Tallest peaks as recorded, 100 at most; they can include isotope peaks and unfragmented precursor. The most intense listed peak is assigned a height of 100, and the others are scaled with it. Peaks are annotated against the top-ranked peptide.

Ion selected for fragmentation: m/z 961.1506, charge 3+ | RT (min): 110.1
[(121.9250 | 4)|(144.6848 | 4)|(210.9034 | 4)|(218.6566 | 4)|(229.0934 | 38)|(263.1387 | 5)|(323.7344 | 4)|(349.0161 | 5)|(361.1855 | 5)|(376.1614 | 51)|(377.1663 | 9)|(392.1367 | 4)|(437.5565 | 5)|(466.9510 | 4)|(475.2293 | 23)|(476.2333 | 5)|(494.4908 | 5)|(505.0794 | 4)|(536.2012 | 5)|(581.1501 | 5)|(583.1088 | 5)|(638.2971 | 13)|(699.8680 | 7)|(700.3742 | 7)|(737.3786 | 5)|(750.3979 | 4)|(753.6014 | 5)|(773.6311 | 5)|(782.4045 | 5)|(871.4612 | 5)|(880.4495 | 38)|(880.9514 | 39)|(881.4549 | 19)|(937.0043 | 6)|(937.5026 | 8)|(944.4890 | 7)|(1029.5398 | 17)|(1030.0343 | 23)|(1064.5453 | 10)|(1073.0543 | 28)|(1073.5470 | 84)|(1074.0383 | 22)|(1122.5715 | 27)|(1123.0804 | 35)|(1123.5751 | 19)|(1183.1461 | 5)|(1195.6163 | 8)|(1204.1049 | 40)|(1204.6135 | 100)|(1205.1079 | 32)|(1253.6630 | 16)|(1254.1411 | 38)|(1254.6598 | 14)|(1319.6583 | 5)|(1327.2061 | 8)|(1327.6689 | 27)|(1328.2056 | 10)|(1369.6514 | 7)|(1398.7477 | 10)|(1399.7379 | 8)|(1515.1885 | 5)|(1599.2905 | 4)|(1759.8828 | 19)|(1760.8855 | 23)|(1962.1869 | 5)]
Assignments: 944.4890: y9; 1398.7477: y13; 699.8680: y13²⁺; 750.3979: y14²⁺ +T; 1759.8828: y16 +PY; 880.4495: y16²⁺; 937.0043: y17²⁺ +I; 1029.5398: y19²⁺ +GQ; 1073.0543: y20²⁺ +S; 1204.1049: y22²⁺ +YV; 1253.6630: y23²⁺ +V; 1327.2061: y24²⁺ +F; 229.0934: b2 +NN; 376.1614: b3 +F; 475.2293: b4 +V; 638.2971: b5 +Y; 737.3786: b6 +V; 1122.5715: b10; 871.4612: y16-H2O²⁺; 1064.5453: y20-NH3²⁺; 1195.6163: y22-NH3²⁺; 263.1387: internal-VY; 377.1663: b3+i; 476.2333: b4+i; 700.3742: y13²⁺+i; 880.9514: y16²⁺+i; 881.4549: y16²⁺+2i; 937.5026: y17²⁺+i; 1030.0343: y19²⁺+i; 1123.5751: b10+i; 1204.6135: y22²⁺+i; 1205.1079: y22²⁺+2i; 1760.8855: y16+i
Candidate sequences:
1) NNFVYVSGQIPYTPDNKPVQGSISEK, good, 90%
PTMs: none | Calculated monoisotopic mass: 2880.4294 Da | Mass error: +0.2 ppm | Explained intensity: 66% | Protein: Protein MMF1, mitochondrial (MMF1, P40185) | Location: 43-68 | Precursor neutral mass: 2880.430 Da | Specificity: one end was not made by the enzyme | Order taken from the database: G8-Q9, P11-Y12, P14-K17, P18-K26

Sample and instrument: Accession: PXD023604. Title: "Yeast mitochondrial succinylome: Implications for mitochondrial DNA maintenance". The material is from Saccharomyces cerevisiae. Digest: trypsin. Recorded with HCD fragmentation (instrument: LTQ Orbitrap Elite).